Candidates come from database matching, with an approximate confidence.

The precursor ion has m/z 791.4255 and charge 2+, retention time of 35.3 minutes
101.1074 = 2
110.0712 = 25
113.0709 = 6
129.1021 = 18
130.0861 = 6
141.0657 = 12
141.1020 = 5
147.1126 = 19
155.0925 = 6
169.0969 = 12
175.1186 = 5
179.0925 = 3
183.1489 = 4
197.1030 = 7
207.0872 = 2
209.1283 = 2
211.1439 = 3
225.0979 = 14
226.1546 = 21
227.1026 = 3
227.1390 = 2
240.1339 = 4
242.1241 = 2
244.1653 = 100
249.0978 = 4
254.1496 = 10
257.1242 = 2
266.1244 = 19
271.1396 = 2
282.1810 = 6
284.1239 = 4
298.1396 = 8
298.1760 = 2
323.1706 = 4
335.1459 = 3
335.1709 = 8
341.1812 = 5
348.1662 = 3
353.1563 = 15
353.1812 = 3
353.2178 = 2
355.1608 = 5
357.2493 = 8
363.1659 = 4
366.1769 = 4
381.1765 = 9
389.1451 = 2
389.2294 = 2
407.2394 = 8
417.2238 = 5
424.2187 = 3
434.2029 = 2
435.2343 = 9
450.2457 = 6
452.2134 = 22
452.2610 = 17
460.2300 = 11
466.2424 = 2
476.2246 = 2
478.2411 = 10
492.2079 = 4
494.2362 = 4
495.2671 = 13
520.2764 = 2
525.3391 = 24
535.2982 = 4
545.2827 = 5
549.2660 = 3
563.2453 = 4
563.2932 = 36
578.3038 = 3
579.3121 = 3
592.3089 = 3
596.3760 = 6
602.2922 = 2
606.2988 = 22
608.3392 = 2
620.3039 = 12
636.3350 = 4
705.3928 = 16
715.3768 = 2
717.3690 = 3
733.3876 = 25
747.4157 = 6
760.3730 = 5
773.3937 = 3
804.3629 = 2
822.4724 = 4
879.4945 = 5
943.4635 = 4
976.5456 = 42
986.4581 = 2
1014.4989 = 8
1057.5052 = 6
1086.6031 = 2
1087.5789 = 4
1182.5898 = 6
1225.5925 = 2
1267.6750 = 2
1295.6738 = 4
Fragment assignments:
147.11 → y1 +K
244.17 → y2 +P
357.25 → y3 +L
525.34 → y5 +PA
596.38 → y6 +A
822.47 → y8 +PE
879.49 → y9 +G
976.55 → y10 +P
141.07 → b1 +[Carbamyl]-P
254.15 → b2 +L
341.18 → b3 +S
478.24 → b4 +H
606.30 → b5 +Q
760.37 → b7 +PG
1057.51 → b10 +PEA
1225.59 → b12 +PA
129.10 → y1-H2O
130.09 → y1-NH3
227.14 → y2-NH3
1086.60 → y11-H2O
1087.58 → y11-NH3
323.17 → b3-H2O
460.23 → b4-H2O
113.07 → a1
226.15 → a2
450.25 → a4
578.30 → a5
141.10 → int(AP-CO)
169.10 → int(AP)
183.15 → int(LP-CO)
197.10 → int(SH-CO)
207.09 → int(SH-H2O)
211.14 → int(LP)
225.10 → int(SH)
227.10 → int(PE)
240.13 → int(APA)
266.12 → int(HQ)
282.18 → int(PAL)
284.12 → int(GPE)
298.14 → int(PEA)
335.15 → int(SHQ-H2O)
353.16 → int(SHQ)
353.22 → int(APAL)
355.16 → int(GPEA)
381.18 → int(PGPE)
452.21 → int(PGPEA)
466.24 → int(LSHQ)
549.27 → int(PGPEAP)
579.31 → int(PEAPAL)
101.11 → imm K
110.07 → imm H
ID: [Carbamyl]-PLSHQPGPEAPALPK
Match confidence: confident
Competing matches: n/a
PTMs: carbamylation on the N-terminus
Formula: C71H112N20O21
Calculated monoisotopic mass: 1580.8311 Da
Cleavages seen: 12 of 14
From protein: Valine--tRNA ligase (VARS1, P26640)
Protein positions: 215-229
Taxon: Homo sapiens
Measured neutral mass: 1580.836 Da

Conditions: Organism of origin: Homo sapiens. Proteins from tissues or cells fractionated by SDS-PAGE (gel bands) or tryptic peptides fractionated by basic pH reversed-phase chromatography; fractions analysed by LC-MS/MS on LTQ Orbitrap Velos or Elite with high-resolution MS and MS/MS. Peptides were generated by digestion with trypsin. Dissociation method: HCD.